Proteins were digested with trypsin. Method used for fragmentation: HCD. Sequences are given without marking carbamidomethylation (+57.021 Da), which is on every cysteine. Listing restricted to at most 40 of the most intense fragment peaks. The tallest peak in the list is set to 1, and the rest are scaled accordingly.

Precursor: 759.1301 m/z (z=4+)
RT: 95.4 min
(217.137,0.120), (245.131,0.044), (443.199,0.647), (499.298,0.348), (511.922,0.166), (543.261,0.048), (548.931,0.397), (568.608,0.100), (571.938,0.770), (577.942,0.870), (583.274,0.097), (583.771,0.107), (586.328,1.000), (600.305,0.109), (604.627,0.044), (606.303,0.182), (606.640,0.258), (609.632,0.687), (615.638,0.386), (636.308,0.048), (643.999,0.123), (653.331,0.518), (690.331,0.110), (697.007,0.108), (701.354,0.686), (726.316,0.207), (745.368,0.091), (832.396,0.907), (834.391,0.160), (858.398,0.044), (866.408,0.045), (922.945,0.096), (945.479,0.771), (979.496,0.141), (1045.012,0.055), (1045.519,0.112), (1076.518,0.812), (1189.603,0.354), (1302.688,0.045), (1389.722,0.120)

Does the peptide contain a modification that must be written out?
No.

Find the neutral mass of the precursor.
It comes to 3032.491 Da, via (m/z − 1.00728) × 4.

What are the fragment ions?
499.30 is y4 | 586.33 is y5 | 701.35 is y6 | 832.40 is y7 | 945.48 is y8 | 1076.52 is y9 | 1189.60 is y10 | 1302.69 is y11 | 1389.72 is y12 | 443.20 is b4 | 726.32 is b7 | 583.27 is b11++ | 690.33 is b13++ | 548.93 is b15+++ | 866.41 is b16++ | 577.94 is b16+++ | 922.95 is b17++ | 615.64 is b17+++ | 979.50 is b18++ | 653.33 is b18+++ | 1045.01 is b19++ | 697.01 is b19+++ | 217.14 is internal-LM-CO | 245.13 is internal-LM | 583.77 is b11++ M+1 | 1045.52 is b19++ M+1

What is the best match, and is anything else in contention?
1. NGRDPGEARPDITHQSLLMLMDSPLNR, very high

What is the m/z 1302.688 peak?
The signal at m/z 1302.688 is annotated y11: the last 11 residues (LLMLMDSPLNR), charge 1+.

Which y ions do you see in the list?
y4, y5, y6, y7, y8, y9, y10, y11 and y12.

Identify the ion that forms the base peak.
m/z 586.328 is identified as y5, representing the last 5 residues (SPLNR), charge 1+.